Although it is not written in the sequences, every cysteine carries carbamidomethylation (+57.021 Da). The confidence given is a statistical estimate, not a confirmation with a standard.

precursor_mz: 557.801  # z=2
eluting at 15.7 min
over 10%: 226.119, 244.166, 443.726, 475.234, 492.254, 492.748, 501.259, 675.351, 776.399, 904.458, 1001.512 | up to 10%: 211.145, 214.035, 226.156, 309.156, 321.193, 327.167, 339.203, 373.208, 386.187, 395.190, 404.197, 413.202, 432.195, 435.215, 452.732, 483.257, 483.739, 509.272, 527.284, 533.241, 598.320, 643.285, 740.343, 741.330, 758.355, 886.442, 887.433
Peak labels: y2 at 244.166, y3 at 404.197, y4 at 475.234, y5 at 675.351, y6 at 776.399, y7 at 904.458, y7++ at 452.732, y8 at 1001.512, y8++ at 501.259, b2 at 211.145, b3 at 339.203, y2-H2O at 226.156, y3-H2O at 386.187, y7-H2O at 886.442, y7-NH3 at 887.433, y7-H2O++ at 443.726, y8-H2O++ at 492.254, y8-NH3++ at 492.748, b3-H2O at 321.193, int. PQ at 226.119, int. PQT-H2O at 309.156, int. PQT at 327.167, int. TK[Lactyl]A at 373.208, int. K[Lactyl]AC at 432.195, int. PQTK[Lactyl] at 527.284, int. TK[Lactyl]AC at 533.241, int. PQTK[Lactyl]A at 598.320, int. PQTK[Lactyl]AC at 758.355
Peptide call: IPQTK[Lactyl]ACPK 0.90
Mods: lactylation on K5 | Explained intensity: 94% | Cleavages seen: 7 of 8 | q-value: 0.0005 | Source protein: Treacle protein (TCOF1, Q13428) | Order not shown by the fragments: P8-K9

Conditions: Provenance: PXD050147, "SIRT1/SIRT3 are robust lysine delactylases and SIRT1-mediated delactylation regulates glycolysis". Taxonomy: Homo sapiens. Sample details: strain: HepG2; material: cells; health: hepatoblastoma; genotype: wild type; extract: lysine lactylation peptide enrichment (pan anti-Kla). For digestion, trypsin was used. Mass spectrometer Q Exactive HF, fragmentation HCD.